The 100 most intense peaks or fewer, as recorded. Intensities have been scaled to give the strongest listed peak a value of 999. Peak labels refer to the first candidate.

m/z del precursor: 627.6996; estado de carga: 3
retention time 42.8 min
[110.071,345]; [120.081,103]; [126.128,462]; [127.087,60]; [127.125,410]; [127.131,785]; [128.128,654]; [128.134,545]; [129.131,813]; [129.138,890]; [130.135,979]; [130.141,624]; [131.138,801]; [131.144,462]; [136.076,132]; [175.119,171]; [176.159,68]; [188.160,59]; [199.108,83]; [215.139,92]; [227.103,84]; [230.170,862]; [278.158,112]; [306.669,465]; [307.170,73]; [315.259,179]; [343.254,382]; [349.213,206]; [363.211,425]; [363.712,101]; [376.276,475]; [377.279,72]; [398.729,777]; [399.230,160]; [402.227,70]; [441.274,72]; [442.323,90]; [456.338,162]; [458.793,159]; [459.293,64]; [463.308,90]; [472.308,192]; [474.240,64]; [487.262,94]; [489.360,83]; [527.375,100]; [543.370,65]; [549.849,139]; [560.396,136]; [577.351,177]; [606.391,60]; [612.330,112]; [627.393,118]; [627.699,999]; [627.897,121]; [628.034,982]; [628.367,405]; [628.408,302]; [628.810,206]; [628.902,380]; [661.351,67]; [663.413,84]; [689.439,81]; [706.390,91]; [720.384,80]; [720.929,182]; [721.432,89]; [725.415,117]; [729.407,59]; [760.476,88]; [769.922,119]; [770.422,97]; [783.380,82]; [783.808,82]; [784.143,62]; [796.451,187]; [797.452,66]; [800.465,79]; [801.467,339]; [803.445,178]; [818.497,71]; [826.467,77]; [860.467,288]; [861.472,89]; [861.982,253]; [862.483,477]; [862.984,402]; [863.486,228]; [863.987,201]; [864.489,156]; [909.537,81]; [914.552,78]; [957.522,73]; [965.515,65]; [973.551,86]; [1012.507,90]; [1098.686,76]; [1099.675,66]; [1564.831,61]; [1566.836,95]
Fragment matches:
376.276,y1 +K(tmt)
489.360,y2 +L
560.396,y3 +A
689.439,y4 +E
760.476,y5 +A
458.793,y6(2+) +R
720.384,y11(2+)
769.922,y12(2+) +V
343.254,b1 +(tmt)-L
442.323,b2 +V
543.370,b3 +T
965.515,b7
661.351,b10(2+) +RAE
315.259,a1
627.699,prec(3+)
136.076,immonium Y
230.170,tag ion
126.128,reporter
127.125,reporter
127.131,reporter
128.128,reporter
128.134,reporter
129.131,reporter
129.138,reporter
130.135,reporter
130.141,reporter
131.138,reporter
131.144,reporter
377.279,y1+i
459.293,y6(2+)+i
628.034,prec(3+)+i
628.367,prec(3+)+2i
770.422,y12(2+)+i
Possible peptides:
#1 (tmt)-LVTYGSDRAEALK(tmt), probability 99%
PTMs: a TMT 6/10/11-plex tag on the N-terminus and a TMT 6/10/11-plex tag on K13; Precursor error: -0.2 ppm; Intensity explained: 56%; Organism: Mus musculus; Order taken from the database: Y4-D7

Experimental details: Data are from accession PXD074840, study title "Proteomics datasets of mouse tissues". The sample analysed here came from Mus musculus. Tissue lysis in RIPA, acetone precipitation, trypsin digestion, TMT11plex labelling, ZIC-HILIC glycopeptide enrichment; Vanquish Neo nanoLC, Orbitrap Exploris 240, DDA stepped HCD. Experimental condition: strain: C57BL/6N; sex: male and female mixed in TMT set. The protease here was trypsin. Fragmentation: HCD; instrument: Orbitrap Exploris 240.